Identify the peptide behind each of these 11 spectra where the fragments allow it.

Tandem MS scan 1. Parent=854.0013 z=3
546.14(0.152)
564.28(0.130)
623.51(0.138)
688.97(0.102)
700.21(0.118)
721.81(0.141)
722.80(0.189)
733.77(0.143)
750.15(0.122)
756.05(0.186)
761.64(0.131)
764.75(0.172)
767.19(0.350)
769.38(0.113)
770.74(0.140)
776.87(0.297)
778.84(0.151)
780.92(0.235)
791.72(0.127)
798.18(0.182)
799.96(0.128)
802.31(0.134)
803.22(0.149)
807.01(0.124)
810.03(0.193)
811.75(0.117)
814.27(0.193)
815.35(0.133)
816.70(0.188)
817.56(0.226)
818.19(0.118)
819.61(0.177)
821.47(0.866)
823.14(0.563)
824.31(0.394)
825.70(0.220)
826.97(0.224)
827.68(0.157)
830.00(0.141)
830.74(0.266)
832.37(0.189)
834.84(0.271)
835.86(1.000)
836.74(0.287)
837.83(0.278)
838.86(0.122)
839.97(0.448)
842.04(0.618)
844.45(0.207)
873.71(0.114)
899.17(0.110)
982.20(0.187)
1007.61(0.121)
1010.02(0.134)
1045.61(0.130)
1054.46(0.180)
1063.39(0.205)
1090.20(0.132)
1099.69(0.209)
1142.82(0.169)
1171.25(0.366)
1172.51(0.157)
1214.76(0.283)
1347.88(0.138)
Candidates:
1. GGSGGSHGGGSGFGGESGGSYGGGEEASGSGG (very likely, 90%)
Peptide ends: one end was not made by the enzyme
Marked peaks:
564.28,y7
750.15,y9 +GE
798.18,b11
623.51,b16(2+)
767.19,b20(2+)
1063.39,b26(2+)
839.97,b21-18(2+)
1171.25,b29(2+) or y14
1214.76,b30(2+) or y30-18(2+)

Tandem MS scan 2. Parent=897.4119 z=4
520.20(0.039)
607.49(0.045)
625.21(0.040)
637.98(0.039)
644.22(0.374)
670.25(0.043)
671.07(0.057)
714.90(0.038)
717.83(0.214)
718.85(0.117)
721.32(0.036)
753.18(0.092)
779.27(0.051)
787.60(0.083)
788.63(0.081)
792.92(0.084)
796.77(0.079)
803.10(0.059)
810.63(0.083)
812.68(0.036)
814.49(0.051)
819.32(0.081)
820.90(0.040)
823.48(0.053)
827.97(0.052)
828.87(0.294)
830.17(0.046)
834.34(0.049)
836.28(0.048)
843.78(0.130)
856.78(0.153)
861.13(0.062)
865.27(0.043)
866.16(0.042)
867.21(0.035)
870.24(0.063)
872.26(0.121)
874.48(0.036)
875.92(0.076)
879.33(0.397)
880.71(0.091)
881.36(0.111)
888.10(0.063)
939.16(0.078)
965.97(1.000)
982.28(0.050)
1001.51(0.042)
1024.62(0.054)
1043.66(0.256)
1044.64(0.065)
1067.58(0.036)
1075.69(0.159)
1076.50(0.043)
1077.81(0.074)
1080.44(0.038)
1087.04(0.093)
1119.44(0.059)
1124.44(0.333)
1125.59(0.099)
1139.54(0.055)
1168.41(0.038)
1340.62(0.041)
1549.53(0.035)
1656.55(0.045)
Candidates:
1. TLLEGEESRM[Oxidation]SGEC[Methylthio]APNVSVSVSTSHTTISGGGSR picked at isotope +2 (likely, 75%)
2. TLLEGEESRM[Oxidation]SGEC[Methylthio]APN[Deamidated]VSVSVSTSHTTISGGGSR picked at isotope +1 (long shot, 15%)
A deamidated peptide is hard to tell from a heavier isotope of the unmodified one.
Marked peaks, taking the likeliest candidate:
520.20,y6
810.63,y17(2+)
965.97,y20(2+) +PNV
644.22,y20(3+)
1075.69,y22(2+) +C[Methylthio]A
1043.66,y31(3+)
1124.44,y33(3+) +LE
792.92,b14(2+)

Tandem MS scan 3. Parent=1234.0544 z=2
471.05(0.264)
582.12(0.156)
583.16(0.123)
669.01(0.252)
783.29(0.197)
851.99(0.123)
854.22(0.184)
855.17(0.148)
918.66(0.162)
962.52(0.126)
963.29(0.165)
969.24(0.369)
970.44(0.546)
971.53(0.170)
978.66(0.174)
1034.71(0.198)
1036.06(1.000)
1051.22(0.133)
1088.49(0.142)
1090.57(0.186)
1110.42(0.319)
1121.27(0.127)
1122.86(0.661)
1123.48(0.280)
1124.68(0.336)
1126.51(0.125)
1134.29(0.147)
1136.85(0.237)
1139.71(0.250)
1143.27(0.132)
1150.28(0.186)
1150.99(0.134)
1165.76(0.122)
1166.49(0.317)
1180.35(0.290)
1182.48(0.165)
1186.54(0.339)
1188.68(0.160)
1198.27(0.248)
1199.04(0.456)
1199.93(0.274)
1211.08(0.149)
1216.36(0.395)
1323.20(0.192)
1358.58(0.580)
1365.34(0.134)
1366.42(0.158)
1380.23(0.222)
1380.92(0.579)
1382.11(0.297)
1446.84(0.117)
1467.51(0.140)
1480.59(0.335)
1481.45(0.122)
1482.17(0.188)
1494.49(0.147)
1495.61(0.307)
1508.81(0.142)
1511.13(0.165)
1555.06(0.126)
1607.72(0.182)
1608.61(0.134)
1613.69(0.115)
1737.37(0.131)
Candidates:
1. QNDDGSLELEC[Trioxidation]FVDANPTPQVK (long shot, 35%)
Marked peaks:
471.05,y4
669.01,y6 +PT
783.29,y7 +N
854.22,y8 +A
969.24,y9 +D
1366.42,y12 +C[Trioxidation]FV
1495.61,y13 +E
1737.37,y15 +EL

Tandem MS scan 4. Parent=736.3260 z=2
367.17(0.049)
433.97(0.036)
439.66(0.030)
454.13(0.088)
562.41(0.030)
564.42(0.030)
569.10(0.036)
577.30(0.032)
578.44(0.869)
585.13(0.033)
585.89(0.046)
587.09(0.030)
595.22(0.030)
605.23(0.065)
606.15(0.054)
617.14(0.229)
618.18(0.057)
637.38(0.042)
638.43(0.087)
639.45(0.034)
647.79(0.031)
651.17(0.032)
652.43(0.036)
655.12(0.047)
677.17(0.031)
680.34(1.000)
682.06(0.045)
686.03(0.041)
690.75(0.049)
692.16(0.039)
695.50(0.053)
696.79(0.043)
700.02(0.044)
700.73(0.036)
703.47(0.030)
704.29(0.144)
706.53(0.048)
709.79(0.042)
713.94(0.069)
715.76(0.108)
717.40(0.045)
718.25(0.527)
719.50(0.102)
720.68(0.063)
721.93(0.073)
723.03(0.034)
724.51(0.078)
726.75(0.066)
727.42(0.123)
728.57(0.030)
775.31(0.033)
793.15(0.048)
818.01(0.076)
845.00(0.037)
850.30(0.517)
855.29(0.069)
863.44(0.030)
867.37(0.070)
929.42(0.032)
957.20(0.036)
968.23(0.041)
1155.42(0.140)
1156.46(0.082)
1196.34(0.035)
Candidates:
1. M[Oxidation]KVETC[Trioxidation]VYSGYK (very likely, 85%)
Marked peaks:
367.17,y3 +GYK
454.13,y4 +S
617.14,y5 +Y
867.37,y7 +C[Trioxidation]V
605.23,b5
855.29,b7 +C[Trioxidation]V
850.30,y7-17
577.30,a5
727.42,p-18(2+)
618.18,y5+i

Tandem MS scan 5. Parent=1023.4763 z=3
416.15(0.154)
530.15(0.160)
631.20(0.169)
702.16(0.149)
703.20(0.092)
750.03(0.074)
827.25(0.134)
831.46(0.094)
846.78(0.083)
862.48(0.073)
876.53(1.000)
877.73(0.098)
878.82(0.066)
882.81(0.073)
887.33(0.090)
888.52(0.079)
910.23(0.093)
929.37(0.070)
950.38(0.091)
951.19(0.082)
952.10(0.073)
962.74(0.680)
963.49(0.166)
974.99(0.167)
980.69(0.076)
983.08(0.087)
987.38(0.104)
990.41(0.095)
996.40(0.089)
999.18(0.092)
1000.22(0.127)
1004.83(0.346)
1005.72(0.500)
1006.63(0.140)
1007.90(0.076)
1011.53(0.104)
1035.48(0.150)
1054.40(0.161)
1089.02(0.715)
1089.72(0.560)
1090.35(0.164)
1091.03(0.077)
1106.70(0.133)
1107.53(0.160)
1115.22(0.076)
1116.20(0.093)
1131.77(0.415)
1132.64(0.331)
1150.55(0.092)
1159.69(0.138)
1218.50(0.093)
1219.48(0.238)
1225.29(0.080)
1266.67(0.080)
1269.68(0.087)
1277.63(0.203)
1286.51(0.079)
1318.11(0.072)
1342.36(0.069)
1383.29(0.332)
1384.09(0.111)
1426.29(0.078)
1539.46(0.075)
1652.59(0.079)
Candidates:
1. EAM[Oxidation]C[Trioxidation]PGVSGEDSSLLLATQVEGQATNLQR (long shot, 15%)
2. EAMC[Trioxidation]P[Oxidation]GVSGEDSSLLLATQVEGQATNLQR (long shot, 15%)
The site of the modification is ambiguous.
Marked peaks, taking the likeliest candidate:
416.15,y3 +LQR
530.15,y4 +N
631.20,y5 +T
702.16,y6 +A
887.33,y8 +GQ
827.25,b16(2+)
1219.48,b24(2+)
1383.29,b27(2+) +TNL
1318.11,b26-18(2+)

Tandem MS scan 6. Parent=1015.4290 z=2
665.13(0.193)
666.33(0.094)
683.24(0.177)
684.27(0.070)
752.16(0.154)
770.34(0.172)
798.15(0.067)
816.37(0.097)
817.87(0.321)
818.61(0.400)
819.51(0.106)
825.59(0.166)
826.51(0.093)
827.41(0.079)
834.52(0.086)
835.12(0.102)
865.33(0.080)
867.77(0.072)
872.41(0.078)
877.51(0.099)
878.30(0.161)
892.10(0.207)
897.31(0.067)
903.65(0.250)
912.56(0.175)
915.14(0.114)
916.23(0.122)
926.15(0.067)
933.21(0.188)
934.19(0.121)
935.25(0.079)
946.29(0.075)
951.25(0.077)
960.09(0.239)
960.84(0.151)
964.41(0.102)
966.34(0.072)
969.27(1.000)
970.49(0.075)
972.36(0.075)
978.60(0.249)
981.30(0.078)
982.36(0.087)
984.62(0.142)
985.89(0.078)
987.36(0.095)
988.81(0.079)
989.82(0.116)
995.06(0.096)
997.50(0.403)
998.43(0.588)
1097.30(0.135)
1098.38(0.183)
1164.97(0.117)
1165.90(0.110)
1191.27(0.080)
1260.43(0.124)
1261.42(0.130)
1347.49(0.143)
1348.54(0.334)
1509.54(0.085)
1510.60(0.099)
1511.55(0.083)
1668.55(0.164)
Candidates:
1. GGGGSFGYSYGGGSGGGFSASSLG (very likely, 90%)
Peptide ends: one end was not made by the enzyme
Marked peaks:
926.15,y11
1097.30,y14 +GGG
1260.43,y15 +Y
1347.49,y16 +S
1510.60,y17 +Y
683.24,b8
770.34,b9 +S
933.21,b10 +Y
1191.27,b14
1509.54,b18
665.13,b8-18
752.16,b9-18
915.14,b10-18
972.36,b11-18
684.27,b8+i
934.19,b10+i
1511.55,y17+i

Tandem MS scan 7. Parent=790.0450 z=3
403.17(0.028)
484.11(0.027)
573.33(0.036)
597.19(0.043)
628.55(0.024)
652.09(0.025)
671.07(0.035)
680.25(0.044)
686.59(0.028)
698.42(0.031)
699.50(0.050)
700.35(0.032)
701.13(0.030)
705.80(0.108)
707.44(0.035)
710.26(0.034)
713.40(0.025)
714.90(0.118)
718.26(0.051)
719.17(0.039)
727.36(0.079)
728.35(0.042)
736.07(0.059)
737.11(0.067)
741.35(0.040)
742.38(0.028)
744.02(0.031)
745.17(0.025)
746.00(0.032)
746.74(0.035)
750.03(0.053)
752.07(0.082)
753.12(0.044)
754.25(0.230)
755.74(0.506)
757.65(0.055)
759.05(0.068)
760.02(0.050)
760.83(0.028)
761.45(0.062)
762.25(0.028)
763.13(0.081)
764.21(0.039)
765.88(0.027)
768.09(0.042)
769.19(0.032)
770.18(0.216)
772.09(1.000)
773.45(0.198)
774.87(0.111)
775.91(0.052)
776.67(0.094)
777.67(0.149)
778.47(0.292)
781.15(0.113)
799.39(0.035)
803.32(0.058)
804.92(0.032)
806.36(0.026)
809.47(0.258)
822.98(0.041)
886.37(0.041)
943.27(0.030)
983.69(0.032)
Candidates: none found

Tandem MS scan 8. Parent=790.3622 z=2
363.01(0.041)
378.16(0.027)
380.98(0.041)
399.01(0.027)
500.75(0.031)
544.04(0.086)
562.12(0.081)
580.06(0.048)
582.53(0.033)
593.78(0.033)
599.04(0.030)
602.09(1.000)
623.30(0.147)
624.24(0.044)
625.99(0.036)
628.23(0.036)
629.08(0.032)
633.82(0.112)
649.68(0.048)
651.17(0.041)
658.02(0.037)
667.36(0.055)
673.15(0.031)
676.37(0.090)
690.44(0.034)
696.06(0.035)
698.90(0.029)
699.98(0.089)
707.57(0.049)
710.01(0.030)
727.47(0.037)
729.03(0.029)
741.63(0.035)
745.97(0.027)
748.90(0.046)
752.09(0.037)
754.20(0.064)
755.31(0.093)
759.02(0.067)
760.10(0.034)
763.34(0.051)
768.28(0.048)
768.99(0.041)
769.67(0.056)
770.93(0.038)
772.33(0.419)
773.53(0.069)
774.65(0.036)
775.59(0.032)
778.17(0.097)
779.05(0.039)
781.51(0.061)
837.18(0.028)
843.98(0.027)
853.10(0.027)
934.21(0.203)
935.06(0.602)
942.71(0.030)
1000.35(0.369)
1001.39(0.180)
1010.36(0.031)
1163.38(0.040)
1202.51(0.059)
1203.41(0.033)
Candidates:
1. EVTSYPTEFSYEK (toss-up, 50%)
Marked peaks:
673.15,y5
1000.35,y8 +PTE
1163.38,y9 +Y
676.37,y11(2+) +TS
580.06,b5
778.17,b7 +PT
399.01,b4-18
562.12,b5-18
779.05,b7+i
1001.39,y8+i

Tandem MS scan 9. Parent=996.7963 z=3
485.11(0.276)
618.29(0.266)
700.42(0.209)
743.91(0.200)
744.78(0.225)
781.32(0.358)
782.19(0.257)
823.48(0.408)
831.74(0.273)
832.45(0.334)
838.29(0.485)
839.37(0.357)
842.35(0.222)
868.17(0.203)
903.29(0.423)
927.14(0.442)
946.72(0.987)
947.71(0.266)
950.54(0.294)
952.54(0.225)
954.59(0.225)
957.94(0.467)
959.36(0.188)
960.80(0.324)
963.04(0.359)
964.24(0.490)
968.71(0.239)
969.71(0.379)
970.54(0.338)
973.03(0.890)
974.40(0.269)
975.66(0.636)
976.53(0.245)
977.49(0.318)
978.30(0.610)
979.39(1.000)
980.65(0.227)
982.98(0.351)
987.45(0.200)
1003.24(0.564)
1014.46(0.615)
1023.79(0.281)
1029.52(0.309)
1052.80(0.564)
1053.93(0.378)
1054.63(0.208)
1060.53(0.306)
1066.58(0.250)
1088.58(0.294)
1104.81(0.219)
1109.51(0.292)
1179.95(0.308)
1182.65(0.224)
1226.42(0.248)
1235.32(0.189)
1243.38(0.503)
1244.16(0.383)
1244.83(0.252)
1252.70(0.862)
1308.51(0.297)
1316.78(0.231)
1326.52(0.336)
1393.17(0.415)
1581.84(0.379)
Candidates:
1. NAGLEPSSIIDEVTGN[Deamidated]SNTSYGYDALN[Deamidated]GK (long shot, 30%)
2. NAGLEPSSIIDEVTGNSNTSYGYDALN[Deamidated]GK picked at isotope +1 (long shot, 30%)
3. NAGLEPSSIIDEVTGNSN[Deamidated]TSYGYDALN[Deamidated]GK (long shot, 25%)
Marked peaks, taking the likeliest candidate:
618.29,y6
781.32,y7 +Y
838.29,y8 +G
1088.58,y10 +SY
832.45,y16(2+)
946.72,y18(2+) +EV
1060.53,y20(2+) +ID
1252.70,y24(2+)
485.11,b5
1226.42,b12
1104.81,b22(2+)
1243.38,b24(2+) +YD
1393.17,b27(2+) +ALN[Deamidated]
1326.52,b26-18(2+)

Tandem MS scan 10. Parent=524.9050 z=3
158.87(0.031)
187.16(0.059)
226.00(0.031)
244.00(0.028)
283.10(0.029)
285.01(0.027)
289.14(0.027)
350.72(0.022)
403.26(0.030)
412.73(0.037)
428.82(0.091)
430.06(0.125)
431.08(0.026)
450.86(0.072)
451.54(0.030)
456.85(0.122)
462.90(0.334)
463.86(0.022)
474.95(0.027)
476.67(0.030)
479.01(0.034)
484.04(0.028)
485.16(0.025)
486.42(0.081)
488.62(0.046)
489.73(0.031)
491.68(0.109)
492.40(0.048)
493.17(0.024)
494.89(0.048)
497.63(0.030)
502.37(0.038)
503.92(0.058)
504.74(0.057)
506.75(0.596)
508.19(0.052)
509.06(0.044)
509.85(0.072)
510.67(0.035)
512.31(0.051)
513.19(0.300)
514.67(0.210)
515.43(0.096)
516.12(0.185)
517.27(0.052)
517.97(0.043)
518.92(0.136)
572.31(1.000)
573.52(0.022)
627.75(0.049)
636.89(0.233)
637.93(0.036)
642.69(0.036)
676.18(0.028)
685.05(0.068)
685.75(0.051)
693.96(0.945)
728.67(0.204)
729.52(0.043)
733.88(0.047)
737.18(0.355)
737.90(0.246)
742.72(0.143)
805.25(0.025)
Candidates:
1. VSNEN[Deamidated]GDRPQGENR (near certain, 98%)
Marked peaks:
289.14,y2 +NR
486.42,y8(2+)
514.67,y9(2+) +G
572.31,y10(2+) +N[Deamidated]
636.89,y11(2+) +E
693.96,y12(2+) +N
462.90,y12(3+)
737.18,y13(2+) +S
187.16,b2 +VS
430.06,b4 +NE
518.92,p-18(3+)
431.08,b4+i

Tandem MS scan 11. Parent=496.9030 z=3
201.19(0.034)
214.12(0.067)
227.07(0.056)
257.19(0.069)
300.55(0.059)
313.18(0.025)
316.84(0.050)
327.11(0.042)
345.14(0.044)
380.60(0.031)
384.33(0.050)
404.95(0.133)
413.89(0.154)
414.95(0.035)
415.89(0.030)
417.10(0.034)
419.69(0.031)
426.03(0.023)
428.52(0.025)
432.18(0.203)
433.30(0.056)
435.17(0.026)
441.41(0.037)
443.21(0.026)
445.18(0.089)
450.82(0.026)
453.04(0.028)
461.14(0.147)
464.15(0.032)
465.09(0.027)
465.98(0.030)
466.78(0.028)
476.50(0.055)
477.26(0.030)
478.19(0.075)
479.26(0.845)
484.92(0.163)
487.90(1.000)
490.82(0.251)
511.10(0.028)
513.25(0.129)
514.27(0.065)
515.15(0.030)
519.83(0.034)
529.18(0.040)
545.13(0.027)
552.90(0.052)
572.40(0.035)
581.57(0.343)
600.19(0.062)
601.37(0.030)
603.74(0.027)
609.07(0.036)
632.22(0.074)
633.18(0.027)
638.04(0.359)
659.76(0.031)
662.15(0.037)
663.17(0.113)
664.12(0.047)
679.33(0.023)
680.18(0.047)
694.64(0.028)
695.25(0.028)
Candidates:
1. RLDQ[Deamidated]C[Methylthio]PESPLQR (very likely, 90%)
Marked peaks:
513.25,y4
413.89,y7(2+) +PES
663.17,b5
445.18,b7(2+) +PE
479.26,y8-18(2+)
490.82,p-18(3+)
664.12,b5+i

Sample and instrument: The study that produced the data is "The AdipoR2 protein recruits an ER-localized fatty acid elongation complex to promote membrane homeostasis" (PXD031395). The study covers Caenorhabditis elegans and Homo sapiens. Anti-HA co-immunoprecipitation proteomics to find interaction partners of the membrane fluidity regulators AdipoR2 (HA-tagged, stably expressed in HEK293 cells, with or without palmitic acid) and its C. elegans homolog PAQR-2 (endogenously HA-tagged). Tagged samples were compared with untagged controls in two independent rounds per organism. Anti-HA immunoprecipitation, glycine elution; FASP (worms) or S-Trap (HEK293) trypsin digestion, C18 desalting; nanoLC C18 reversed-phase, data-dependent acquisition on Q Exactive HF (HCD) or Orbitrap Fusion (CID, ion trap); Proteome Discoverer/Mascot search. Sample conditions: material: whole worms; extract: anti-HA immunoprecipitate; method: Orbitrap Fusion, CID ion trap. The digesting enzyme was trypsin. Fragmentation was carried out by CID. Fragments were measured at unit resolution, so match them within 0.5 m/z.